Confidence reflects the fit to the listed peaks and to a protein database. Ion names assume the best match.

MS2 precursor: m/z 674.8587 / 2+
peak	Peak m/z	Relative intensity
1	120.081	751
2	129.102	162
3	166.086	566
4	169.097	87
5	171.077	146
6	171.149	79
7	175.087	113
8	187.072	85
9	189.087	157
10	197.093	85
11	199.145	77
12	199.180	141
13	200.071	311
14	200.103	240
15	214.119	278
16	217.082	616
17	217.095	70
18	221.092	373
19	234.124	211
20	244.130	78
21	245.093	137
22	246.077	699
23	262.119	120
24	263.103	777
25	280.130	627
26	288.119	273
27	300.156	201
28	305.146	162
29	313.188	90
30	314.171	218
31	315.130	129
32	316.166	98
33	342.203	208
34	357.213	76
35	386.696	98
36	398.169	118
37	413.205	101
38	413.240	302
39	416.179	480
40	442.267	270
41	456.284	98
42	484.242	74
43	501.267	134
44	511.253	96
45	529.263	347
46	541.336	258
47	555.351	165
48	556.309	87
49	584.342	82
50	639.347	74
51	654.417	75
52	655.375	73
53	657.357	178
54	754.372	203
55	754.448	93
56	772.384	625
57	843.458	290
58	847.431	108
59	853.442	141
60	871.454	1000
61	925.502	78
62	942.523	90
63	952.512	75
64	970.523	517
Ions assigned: y1+ +F = 166.086, y2+ +N = 280.130, b2+ +TD = 217.082, b3+ +A = 288.119, b4+ +Q = 416.179, b5+ +L = 529.263, b6+ +K = 657.357, b7+ +D = 772.384, b7++ = 386.696, b8+ +V = 871.454, b9+ +V = 970.523, y2-H2O+ = 262.119, y2-NH3+ = 263.103, b4-H2O+ = 398.169, b5-H2O+ = 511.253, b6-H2O+ = 639.347, b7-H2O+ = 754.372, b8-H2O+ = 853.442, b9-H2O+ = 952.512, a2+ = 189.087, a5+ = 501.267, a8+ = 843.458, a9+ = 942.523, int. VV-CO = 171.149, int. DA = 187.072, int. VV = 199.145, int. AQ = 200.103, int. VN = 214.119, int. KD = 244.130, int. AQL = 313.188, int. DVV = 314.171, int. DAQ = 315.130, int. LKD = 357.213, int. DVVV = 413.240, int. KDVV = 442.267, int. LKDV = 456.284, immonium F = 120.081
Hits:
1. TDAQLKDVVVNF (confidence 0.99)
Backbone bonds with an ion: 10 of 11
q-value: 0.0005
Neutral mass: 1347.703 Da
Peptide ends: one end was not made by the enzyme

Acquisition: The origin of the sample is Caenorhabditis elegans. Recorded for this sample: strain: syp-4::ha(ie29); gfp::cosa-1(meIs8); genotype: HA-tagged SYP-4, GFP-tagged COSA-1; material: meiotic nuclei from germline; time: young adult (48 hours after L1); medium: peptone-enriched nematode growth medium with E. coli OP50; treatment: bait: anti-HA antibody (SYP-4::HA); extract: anti-HA immunoprecipitation, in-gel digestion. Protease for the digest: chymotrypsin.